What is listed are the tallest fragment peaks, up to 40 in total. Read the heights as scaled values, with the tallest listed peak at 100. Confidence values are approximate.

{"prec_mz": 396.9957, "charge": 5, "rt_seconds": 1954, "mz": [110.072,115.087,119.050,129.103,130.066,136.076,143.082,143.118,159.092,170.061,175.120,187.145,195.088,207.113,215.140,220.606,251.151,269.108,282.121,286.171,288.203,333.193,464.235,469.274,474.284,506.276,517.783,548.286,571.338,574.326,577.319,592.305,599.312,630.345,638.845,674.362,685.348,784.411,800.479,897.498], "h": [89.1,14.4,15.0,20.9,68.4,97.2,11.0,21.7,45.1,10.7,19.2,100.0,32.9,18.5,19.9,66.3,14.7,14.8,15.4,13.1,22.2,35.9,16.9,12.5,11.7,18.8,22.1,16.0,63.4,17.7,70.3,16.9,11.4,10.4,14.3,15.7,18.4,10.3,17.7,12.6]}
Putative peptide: HGSWGSGLDM(ox)HTKPWIR
Posterior probability: 0.99
Modified residues: oxidation on M10; Chemical formula: C88H129N27O24S; Calculated mass: 1979.9424 Da; Share of listed intensity explained: 30%; From protein: S-methylmethionine--homocysteine S-methyltransferase BHMT2 (BHMT2, Q9H2M3); Location: 319-335
What each peak is:
m/z 110.072: immonium H
m/z 159.092: immonium W
m/z 175.120: y1
m/z 195.088: b2
m/z 282.121: b3
m/z 286.171: y4 2+
m/z 288.203: y2
m/z 469.274: y7 2+
m/z 474.284: y3
m/z 571.338: y4
m/z 800.479: y6

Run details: The sample was prepared from Homo sapiens. For digestion, trypsin was used. Ion dissociation was performed by HCD.